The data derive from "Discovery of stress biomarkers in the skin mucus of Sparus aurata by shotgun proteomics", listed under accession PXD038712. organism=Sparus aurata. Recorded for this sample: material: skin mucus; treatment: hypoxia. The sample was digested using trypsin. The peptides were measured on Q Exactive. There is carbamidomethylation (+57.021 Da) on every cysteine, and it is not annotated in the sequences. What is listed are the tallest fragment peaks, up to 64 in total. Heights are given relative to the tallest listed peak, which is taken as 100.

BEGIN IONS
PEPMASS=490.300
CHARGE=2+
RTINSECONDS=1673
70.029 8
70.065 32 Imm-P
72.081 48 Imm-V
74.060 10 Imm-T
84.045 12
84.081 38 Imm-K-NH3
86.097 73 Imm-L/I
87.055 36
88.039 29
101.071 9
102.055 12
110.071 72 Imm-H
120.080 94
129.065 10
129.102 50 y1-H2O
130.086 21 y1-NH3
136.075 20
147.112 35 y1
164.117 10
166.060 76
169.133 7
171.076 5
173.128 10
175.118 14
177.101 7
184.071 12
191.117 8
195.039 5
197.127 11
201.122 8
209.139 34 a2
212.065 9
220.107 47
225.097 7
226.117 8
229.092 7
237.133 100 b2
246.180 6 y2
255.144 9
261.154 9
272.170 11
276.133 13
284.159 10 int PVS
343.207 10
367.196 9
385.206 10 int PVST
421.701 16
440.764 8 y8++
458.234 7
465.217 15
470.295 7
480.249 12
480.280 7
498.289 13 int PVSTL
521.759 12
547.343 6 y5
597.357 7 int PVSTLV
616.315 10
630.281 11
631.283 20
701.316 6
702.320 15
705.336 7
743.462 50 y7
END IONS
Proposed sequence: VHPVSTLVK
Confidence: firm, 99%
Lower-ranked matches: -
Mods: none; Elemental formula: C45H78N12O12; Share of listed intensity explained: 48%; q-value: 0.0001; Protein match: L-lactate dehydrogenase (LDHA, A0A671XTK9); Taxon: Sparus aurata; Residues whose order the peaks leave open: P3-V4, S5-L7